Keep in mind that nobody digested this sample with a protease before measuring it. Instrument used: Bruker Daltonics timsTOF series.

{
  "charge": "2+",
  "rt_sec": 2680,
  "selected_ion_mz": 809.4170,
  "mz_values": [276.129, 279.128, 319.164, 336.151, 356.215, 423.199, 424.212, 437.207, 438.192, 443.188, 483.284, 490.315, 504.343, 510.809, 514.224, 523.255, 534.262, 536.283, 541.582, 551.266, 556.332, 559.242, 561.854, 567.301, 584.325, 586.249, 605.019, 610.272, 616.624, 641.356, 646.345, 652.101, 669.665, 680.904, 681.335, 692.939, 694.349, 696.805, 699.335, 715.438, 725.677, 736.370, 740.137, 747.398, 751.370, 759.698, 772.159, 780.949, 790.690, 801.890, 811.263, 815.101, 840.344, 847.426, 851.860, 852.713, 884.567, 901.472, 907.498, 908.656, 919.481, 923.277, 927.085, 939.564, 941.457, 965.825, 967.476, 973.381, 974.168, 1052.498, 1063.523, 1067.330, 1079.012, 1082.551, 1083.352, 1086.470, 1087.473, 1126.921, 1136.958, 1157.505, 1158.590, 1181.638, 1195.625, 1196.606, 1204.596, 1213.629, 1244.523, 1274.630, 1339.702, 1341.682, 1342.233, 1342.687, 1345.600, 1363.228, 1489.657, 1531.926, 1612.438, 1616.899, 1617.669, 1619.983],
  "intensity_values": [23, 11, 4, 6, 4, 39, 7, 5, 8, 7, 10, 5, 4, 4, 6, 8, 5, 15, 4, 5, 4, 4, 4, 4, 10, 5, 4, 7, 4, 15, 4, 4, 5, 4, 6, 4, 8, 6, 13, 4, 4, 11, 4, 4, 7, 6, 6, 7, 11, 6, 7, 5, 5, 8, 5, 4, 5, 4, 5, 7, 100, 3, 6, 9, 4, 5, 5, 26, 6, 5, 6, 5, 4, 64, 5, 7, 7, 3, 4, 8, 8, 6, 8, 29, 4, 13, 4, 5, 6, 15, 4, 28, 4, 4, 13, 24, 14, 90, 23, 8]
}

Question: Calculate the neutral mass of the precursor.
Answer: It comes to 1616.819 Da, via (m/z − 1.00728) × 2.

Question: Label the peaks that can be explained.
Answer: y2 = 279.128, y3 = 336.151, y4 = 437.207, y7 = 694.349, y9 = 919.481, y11 = 1195.625, y12 = 1342.687, b2 = 276.129, b3 = 423.199, b4 = 536.283, b5 = 699.335, b9 = 1082.551, b10 = 1181.638, b12 = 1339.702, y9-H2O = 901.472, b5-H2O = 681.335, b7-NH3 = 907.498, int. PKTGV = 483.284

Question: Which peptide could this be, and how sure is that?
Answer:
  FQFLYPKTGVTGPY (firm)

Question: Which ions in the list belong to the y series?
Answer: y2, y3, y4, y7, y9, y11 and y12.

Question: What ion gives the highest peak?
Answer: The ion observed at m/z 919.481 is y9. It represents the last 9 residues (PKTGVTGPY), charge 1+.

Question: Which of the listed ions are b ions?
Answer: b2, b3, b4, b5, b9, b10 and b12.